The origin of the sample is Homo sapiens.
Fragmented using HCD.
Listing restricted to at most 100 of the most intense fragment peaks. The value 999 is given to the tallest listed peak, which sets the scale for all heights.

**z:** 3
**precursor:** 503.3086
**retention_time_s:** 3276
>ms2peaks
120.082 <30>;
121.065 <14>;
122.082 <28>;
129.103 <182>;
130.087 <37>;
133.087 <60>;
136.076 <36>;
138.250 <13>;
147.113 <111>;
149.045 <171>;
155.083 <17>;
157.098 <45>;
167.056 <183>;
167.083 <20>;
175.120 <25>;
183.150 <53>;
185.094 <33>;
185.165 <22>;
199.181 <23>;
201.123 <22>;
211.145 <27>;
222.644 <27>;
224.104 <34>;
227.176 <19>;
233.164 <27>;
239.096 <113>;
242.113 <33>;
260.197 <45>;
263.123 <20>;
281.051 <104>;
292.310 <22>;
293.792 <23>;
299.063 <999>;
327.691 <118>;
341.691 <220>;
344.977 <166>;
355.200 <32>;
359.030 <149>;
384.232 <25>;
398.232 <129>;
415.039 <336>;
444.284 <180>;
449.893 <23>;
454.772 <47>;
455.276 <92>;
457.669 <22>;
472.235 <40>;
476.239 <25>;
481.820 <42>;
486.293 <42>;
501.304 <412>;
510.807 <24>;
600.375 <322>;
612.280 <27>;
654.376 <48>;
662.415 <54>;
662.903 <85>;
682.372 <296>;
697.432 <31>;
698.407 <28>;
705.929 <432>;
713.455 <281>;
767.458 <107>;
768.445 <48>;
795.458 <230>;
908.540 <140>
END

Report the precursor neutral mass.
The value is 1506.904 Da, the product of (m/z − 1.00728) and 3.

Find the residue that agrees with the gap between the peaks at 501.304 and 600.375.
Peak-to-peak difference 99.071; matches valine (V), residue mass 99.068.

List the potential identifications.
PSMRPIILVGPSLK
Conf.: 0.99

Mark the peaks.
y1+ +K at 147.113; y2+ +L at 260.197; y4+ +PS at 444.284; y4++ at 222.644; y5+ +G at 501.304; y6+ +V at 600.375; y7+ +L at 713.455; y12++ at 662.415; y13++ +S at 705.929; b2+ +PS at 185.094; b4+ +MR at 472.235; b6+ +PI at 682.372; b6++ at 341.691; b7+ +I at 795.458; b7++ at 398.232; b8+ +L at 908.540; b8++ at 454.772; y1-H2O+ at 129.103; y1-NH3+ at 130.087; b2-H2O+ at 167.083; a2+ at 157.098; a6+ at 654.376; a7+ at 767.458; internal-GP at 155.083; internal-PI-CO at 183.150; internal-II-CO at 199.181; internal-SL at 201.123; internal-PI at 211.145; internal-GPS-H2O at 224.104; internal-II at 227.176; internal-GPS at 242.113; internal-GPSL at 355.200

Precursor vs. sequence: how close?
The calculated value is m/z 503.3058, and the resulting error is +5.5 ppm.

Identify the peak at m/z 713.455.
The annotation at m/z 713.455 is y7+, which stands for the last 7 residues (LVGPSLK), charge 1+.

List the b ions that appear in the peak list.
b2, b4, b6, b7 and b8.

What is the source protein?
Voltage-dependent L-type calcium channel subunit beta-1 (CACNB1, Q02641), residues 227 to 240.